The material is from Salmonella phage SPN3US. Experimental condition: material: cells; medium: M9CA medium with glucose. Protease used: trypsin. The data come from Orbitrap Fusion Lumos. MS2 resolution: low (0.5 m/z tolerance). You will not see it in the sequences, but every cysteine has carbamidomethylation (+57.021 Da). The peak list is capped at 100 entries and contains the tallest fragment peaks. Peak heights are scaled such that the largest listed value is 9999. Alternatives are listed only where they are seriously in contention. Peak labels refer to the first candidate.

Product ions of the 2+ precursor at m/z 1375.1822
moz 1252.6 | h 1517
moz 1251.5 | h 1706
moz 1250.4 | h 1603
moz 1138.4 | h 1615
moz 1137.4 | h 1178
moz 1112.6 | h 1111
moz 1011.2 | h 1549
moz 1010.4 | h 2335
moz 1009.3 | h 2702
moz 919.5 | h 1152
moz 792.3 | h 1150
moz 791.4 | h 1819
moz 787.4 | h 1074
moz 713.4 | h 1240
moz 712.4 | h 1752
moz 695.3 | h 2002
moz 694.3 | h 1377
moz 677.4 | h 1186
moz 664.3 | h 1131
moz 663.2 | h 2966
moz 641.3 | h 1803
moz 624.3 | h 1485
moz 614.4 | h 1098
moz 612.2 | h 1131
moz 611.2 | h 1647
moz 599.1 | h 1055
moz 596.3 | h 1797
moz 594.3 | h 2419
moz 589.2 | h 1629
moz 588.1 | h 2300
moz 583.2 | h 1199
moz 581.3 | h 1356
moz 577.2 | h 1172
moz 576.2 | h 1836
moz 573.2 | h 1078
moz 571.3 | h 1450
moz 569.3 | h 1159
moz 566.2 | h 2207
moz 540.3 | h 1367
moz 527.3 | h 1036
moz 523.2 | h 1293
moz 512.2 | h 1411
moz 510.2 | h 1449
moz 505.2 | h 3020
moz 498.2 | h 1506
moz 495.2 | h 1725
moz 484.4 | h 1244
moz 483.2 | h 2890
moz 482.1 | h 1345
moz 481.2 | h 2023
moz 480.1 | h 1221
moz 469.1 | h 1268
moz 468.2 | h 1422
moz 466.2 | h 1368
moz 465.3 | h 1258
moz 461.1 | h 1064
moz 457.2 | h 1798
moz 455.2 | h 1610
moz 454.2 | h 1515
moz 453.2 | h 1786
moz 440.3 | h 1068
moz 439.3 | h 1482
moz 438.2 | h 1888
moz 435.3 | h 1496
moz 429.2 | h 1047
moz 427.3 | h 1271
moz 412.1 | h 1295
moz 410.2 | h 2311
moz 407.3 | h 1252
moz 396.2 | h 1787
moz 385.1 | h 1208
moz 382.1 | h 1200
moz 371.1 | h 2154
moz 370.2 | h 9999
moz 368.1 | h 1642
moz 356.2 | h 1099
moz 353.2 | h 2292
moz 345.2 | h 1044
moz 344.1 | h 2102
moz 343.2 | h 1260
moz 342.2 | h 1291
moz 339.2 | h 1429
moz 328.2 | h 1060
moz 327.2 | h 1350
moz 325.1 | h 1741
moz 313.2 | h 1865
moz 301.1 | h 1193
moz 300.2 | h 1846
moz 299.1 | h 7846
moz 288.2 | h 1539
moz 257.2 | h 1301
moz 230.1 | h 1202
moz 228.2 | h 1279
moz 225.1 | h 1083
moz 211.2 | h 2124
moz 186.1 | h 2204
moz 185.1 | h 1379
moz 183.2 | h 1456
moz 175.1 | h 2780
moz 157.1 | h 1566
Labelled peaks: [(175.1, "y1"), (288.2, "y2"), (505.2, "y4"), (576.2, "y5"), (663.2, "y6"), (1009.3, "y9"), (1137.4, "y10"), (1250.4, "y11"), (185.1, "b2"), (299.1, "b3"), (370.2, "b4"), (483.2, "b5"), (540.3, "b6"), (611.2, "b7"), (712.4, "b8"), (465.3, "b5-H2O"), (466.2, "b5-NH3"), (523.2, "b6-NH3"), (594.3, "b7-NH3"), (694.3, "b8-H2O"), (695.3, "b8-NH3"), (157.1, "a2"), (342.2, "a4"), (455.2, "a5"), (791.4, "y7 or b9-H2O"), (371.1, "b4 isotope"), (484.4, "b5 isotope"), (664.3, "y6 isotope")]
Call: ALNALGATPMDLMSILQSMQSAGCLR
ID confidence: 98%
Also possible: none close
Mods: only the fixed ones; Monoisotopic mass: 2748.3431 Da; Mass error: +2.5 ppm; Intensity explained: 38%; Cleavages seen: 15 of 25; Neutral mass: 2748.350 Da